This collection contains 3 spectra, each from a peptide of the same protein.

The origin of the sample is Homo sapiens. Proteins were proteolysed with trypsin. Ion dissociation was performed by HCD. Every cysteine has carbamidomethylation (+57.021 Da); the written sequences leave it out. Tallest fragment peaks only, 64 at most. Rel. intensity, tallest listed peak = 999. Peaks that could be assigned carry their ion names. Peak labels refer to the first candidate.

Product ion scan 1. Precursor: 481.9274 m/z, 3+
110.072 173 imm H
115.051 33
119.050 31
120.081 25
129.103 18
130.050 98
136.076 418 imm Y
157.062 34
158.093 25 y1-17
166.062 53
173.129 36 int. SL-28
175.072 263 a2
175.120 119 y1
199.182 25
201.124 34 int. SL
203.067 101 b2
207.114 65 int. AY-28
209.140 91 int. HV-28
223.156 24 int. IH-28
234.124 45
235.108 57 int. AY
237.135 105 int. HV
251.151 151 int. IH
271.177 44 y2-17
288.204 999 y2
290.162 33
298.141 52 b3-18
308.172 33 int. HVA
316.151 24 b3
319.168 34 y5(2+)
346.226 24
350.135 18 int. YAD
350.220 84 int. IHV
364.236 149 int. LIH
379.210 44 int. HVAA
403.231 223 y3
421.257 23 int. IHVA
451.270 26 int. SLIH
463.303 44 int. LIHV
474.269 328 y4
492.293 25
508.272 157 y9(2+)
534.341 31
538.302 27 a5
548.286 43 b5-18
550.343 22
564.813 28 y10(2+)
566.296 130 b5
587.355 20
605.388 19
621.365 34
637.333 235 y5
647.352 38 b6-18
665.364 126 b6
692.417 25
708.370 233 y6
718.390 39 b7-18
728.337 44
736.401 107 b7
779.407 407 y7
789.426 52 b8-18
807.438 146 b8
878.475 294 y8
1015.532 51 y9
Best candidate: DSLIHVAAYADLR, probability 99%

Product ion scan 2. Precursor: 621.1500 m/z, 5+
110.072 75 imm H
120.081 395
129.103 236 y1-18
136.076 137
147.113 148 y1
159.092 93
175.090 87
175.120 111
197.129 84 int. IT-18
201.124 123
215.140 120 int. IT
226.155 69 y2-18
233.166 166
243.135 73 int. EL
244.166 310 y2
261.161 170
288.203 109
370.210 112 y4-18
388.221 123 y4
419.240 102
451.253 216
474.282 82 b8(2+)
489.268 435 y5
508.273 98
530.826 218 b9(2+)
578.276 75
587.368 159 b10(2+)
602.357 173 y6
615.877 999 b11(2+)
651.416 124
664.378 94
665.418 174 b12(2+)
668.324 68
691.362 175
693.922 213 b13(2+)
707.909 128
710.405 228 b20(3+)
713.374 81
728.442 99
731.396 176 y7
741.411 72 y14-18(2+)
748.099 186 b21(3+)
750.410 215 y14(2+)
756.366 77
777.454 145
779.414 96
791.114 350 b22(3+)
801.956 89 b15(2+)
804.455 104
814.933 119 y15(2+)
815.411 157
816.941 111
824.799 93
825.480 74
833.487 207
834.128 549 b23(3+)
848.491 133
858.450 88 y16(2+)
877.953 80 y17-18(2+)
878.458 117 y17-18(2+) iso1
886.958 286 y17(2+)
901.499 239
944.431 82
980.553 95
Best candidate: HARARELLLLGVGSEAVRAELEEITGSPK, probability 99%

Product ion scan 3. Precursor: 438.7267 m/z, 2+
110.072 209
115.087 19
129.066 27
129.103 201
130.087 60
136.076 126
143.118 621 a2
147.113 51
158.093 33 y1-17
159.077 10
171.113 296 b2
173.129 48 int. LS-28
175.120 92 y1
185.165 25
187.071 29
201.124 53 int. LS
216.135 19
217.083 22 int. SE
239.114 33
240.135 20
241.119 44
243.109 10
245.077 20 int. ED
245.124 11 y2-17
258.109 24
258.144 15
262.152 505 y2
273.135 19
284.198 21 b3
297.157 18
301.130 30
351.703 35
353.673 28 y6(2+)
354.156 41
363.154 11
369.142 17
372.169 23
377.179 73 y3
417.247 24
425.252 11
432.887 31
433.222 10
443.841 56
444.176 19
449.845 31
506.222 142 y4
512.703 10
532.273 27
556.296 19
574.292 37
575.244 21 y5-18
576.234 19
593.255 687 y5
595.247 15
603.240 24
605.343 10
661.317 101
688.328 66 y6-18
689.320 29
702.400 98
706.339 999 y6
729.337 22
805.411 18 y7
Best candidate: AVLSEDSR, probability 99%

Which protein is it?
von Willebrand factor A domain-containing protein 2 (VWA2, Q5GFL6).

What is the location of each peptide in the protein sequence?
AVLSEDSR (372-379), HARARELLLLGVGSEAVRAELEEITGSPK (467-495), DSLIHVAAYADLR (683-695).

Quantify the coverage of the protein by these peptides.
A total of 50 of 755 residues (7%).